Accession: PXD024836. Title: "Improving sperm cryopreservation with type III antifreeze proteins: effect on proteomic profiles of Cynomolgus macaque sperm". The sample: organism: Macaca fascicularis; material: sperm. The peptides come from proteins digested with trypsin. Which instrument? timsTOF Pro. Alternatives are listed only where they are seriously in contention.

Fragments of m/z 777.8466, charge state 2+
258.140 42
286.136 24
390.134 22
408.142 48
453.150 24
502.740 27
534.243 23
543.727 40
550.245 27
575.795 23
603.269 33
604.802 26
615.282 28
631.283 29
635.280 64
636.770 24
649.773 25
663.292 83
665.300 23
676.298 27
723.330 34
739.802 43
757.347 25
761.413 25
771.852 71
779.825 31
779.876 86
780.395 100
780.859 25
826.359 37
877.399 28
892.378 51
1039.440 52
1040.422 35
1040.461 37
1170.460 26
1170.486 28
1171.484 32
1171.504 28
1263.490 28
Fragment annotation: [(635.280, "y5"), (892.378, "y8"), (1039.440, "y9"), (1170.486, "y10"), (286.136, "b3"), (258.140, "a3"), (1171.484, "y10 13C")]
Interpretation: GDIVMFEGATEEEK
ID confidence: 90%
Molecular formula: C66H103N15O26S; Calculated mass: 1553.6919 Da; Mass error: -8.5 ppm; Explained intensity: 20%; Measured neutral mass: 1553.679 Da; Residues whose order the peaks leave open: G1-I3, E7-A9, T10-K14